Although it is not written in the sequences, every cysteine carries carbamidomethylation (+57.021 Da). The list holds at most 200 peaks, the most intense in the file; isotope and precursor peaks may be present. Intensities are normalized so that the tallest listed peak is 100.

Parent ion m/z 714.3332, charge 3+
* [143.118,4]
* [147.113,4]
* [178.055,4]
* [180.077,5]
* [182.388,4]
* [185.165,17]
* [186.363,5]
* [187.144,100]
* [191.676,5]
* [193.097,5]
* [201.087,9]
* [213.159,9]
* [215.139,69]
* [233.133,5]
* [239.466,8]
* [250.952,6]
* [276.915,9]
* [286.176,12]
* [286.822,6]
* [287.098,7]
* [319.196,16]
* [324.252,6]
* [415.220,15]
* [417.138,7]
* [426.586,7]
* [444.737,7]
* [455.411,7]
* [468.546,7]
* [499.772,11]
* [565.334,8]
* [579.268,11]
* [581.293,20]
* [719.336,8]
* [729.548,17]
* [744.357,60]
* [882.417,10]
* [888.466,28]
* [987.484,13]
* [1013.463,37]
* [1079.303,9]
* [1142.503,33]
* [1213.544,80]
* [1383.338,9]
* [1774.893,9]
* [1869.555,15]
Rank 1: IVDNGYGYASNGSVYFDTAK 90%
PTMs: none | Theoretical neutral mass: 2139.9749 Da | Precursor mass error: +1.3 ppm | Explained intensity: 20% | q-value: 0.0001 | Taxon: Mus musculus | Precursor neutral mass: 2139.978 Da | Stretches of unproven order: I1-V2, D3-G7, Y8-N11, G12-V14, F16-D17, T18-A19
What each peak is:
y1	147.113
a2	185.165
b2	213.159
y3	319.196
y5	581.293
b7	719.336
y6	744.357
y9	987.484

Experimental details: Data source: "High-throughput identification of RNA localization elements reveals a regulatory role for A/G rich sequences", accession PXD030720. Sample organism: Mus musculus. Conditions of this sample: material: RNA pull-down eluate from differentiated neuronal cell lysate; extract: desthiobiotinylated RNA affinity purification. Digestion of the proteins employed trypsin. The mass spectrometer was Q Exactive HF. Note that fragments of known charge are reported as if singly charged.